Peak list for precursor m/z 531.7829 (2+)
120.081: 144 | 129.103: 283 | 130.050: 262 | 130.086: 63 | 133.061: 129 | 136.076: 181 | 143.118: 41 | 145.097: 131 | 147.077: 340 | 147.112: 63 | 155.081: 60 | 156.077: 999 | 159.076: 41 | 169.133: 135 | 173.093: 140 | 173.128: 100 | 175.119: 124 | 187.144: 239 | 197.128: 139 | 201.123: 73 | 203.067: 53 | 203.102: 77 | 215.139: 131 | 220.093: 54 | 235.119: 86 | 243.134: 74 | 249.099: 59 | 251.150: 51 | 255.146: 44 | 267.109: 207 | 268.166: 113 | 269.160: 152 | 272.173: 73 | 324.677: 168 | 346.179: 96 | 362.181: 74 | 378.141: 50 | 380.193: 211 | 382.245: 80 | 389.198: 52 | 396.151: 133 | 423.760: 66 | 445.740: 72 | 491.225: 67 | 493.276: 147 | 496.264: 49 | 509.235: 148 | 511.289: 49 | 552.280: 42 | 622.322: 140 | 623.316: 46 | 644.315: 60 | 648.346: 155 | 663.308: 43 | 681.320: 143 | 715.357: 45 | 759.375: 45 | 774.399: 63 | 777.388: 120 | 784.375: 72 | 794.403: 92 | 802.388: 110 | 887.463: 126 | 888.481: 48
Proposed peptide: ATIEHEILH
Probability: 99%
PTMs: none | Elemental formula: C47H75N13O15 | Calculated mass: 1061.5506 Da | Precursor error: +0.6 ppm | Matched intensity: 45% | Cleavages seen: 8 of 8 | Organism: Mus musculus | Observed mass: 1061.551 Da | Cleavage: one end was not made by the enzyme | Residues whose order the peaks leave open: none
Peak identities:
120.081: 144 ? | 129.103: 283 ? | 130.050: 262 ? | 130.086: 63 ? | 133.061: 129 ? | 136.076: 181 ? | 143.118: 41 ? | 145.097: 131 a2+ | 147.077: 340 ? | 147.112: 63 ? | 155.081: 60 b2-H2O+ | 156.077: 999 y1+ | 159.076: 41 ? | 169.133: 135 ? | 173.093: 140 b2+ | 173.128: 100 ? | 175.119: 124 ? | 187.144: 239 ? | 197.128: 139 ? | 201.123: 73 ? | 203.067: 53 ? | 203.102: 77 ? | 215.139: 131 ? | 220.093: 54 ? | 235.119: 86 ? | 243.134: 74 ? | 249.099: 59 ? | 251.150: 51 y2-H2O+ | 255.146: 44 ? | 267.109: 207 ? | 268.166: 113 b3-H2O+ | 269.160: 152 y2+ | 272.173: 73 ? | 324.677: 168 y5++ | 346.179: 96 ? | 362.181: 74 ? | 378.141: 50 int(EHE-H2O) | 380.193: 211 y6-H2O++ | 382.245: 80 y3+ | 389.198: 52 y6++ | 396.151: 133 int(EHE) | 423.760: 66 ? | 445.740: 72 y7++ | 491.225: 67 ? | 493.276: 147 y4-H2O+ | 496.264: 49 y8++ | 509.235: 148 int(IEHE) | 511.289: 49 y4+ | 552.280: 42 b5+ | 622.322: 140 ? | 623.316: 46 ? | 644.315: 60 ? | 648.346: 155 y5+ | 663.308: 43 b6-H2O+ | 681.320: 143 b6+ | 715.357: 45 ? | 759.375: 45 y6-H2O+ | 774.399: 63 ? | 777.388: 120 y6+ | 784.375: 72 ? | 794.403: 92 b7+ | 802.388: 110 ? | 887.463: 126 ? | 888.481: 48 ?

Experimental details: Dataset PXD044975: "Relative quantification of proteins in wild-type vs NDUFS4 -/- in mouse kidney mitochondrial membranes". Sample: Mus musculus. The study examines how loss of complex I subunit NDUFS4, in a mouse model of Leigh syndrome, affects complex I structure, assembly and function. This dataset gives label-free relative quantification of proteins in kidney mitochondrial membranes from wild-type and ndufs4 knockout littermates, with repeated injections of one sample per genotype. The sample: material: kidney mitochondrial membranes; genotype: wild type; health: healthy; time: age 4-5 weeks. Enzyme used for proteolysis: trypsin. Acquisition: HCD on Q Exactive HF.